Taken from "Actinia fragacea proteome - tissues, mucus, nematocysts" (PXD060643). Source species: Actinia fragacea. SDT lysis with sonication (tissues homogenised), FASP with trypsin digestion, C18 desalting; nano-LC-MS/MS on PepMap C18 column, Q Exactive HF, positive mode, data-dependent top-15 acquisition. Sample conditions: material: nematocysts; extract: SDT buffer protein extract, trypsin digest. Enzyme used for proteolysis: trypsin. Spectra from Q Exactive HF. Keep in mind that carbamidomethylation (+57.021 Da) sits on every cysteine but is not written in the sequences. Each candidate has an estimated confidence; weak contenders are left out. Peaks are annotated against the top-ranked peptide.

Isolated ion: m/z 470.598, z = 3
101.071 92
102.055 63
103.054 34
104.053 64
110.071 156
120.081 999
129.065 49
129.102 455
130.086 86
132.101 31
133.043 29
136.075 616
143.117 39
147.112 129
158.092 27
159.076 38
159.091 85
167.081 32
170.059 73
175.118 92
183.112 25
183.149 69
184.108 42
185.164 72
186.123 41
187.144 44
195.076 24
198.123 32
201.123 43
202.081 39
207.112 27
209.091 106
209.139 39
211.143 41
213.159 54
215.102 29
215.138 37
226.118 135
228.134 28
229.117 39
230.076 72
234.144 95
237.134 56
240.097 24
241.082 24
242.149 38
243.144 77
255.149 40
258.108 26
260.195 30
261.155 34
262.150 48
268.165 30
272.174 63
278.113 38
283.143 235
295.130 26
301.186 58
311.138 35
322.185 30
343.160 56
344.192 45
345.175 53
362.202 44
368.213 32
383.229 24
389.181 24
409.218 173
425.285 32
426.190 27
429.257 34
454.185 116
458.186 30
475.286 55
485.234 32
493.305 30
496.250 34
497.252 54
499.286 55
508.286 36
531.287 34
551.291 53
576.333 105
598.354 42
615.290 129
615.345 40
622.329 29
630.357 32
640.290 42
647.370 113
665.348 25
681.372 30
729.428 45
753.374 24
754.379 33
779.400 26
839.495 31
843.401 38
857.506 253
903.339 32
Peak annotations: immonium Q = 101.07; immonium F = 120.08; y_1-H2O = 129.10; y_1-NH3 = 130.09; immonium Y = 136.08; y_1 = 147.11; int(PL-CO) = 183.15; int(TL-CO) = 187.14; int(PL) = 211.14; int(TL) = 215.14; y_2 = 234.14; int(LQ) = 242.15; int(NK) = 243.14; int(YN) = 278.11; a_2 = 283.14; b_2 = 311.14; y_3-H2O = 344.19; y_3-NH3 = 345.18; y_3 = 362.20; int(PLAT) = 383.23; b_7-NH3++ = 409.22; y_8++ = 429.26; y_4 = 475.29; y_9++ = 493.31; y_5 = 576.33; y_6 = 647.37; y_8-H2O = 839.50; y_8 = 857.51
Plausible peptides: {"FYNKPLATLQSK": 0.99}
Matched intensity: 55% | Bonds covered: 9 of 11 | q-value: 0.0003 | Protein: Temperature-induced lipocalin-1-like (LOC116304086, A0A6P8IR58) | Location: 173-184